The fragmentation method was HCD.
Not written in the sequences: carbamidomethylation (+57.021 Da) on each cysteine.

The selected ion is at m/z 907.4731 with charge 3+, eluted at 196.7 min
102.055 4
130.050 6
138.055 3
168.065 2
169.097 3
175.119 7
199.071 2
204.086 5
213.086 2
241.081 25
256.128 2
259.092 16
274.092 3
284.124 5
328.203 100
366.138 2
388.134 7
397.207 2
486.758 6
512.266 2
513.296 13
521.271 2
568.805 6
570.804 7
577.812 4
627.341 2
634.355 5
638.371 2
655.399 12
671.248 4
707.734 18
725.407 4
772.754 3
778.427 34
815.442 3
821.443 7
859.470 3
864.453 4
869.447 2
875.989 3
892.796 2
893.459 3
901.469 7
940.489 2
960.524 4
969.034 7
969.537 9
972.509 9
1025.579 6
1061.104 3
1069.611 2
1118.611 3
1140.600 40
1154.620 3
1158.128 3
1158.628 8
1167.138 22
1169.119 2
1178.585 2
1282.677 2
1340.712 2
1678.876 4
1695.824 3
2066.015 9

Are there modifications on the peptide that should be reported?
Yes (acetylation on the N-terminus).

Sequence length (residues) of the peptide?
A total of 24 residues.

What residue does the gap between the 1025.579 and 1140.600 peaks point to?
Peak-to-peak difference 115.021; matches aspartate (D), residue mass 115.027.

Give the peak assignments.
175.119 [y1 +R], 655.399 [y5], 328.203 [y5(2+)], 1025.579 [y9], 513.296 [y9(2+)], 1140.600 [y10 +D], 570.804 [y10(2+)], 875.989 [y15(2+)], 969.034 [y17(2+) +SV], 1061.104 [y19(2+) +AL], 1118.611 [y20(2+) +D], 1167.138 [y21(2+) +P], 778.427 [y21(3+)], 821.443 [y22(3+) +E], 864.453 [y23(3+) +E], 130.050 [b1 +(ac)-S], 259.092 [b2 +E], 388.134 [b3 +E], 671.248 [b6 +PDA], 1695.824 [b15], 2066.015 [b19], 638.371 [y5-NH3], 960.524 [y17-NH3(2+)], 1158.128 [y21-H2O(2+)], 1158.628 [y21-NH3(2+)], 241.081 [b2-H2O], 102.055 [a1], 901.469 [parent-H2O(3+)], 213.086 [internal PD], 284.124 [internal PDA], 397.207 [internal PDAL], 969.537 [y17(2+) iso1]

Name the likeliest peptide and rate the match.
(ac)-SEEPDALSVVNQLRDLAADPLNRR
Posterior probability: 0.99
Probably mixed in: NKNAAQELATLLLSLPAPASVQQQSK, charge 3, m/z 907.51; its peaks: 869.447 [b8], 940.489 [b9], 972.509 [y9], 1154.620 [b11], 1340.712 [y13]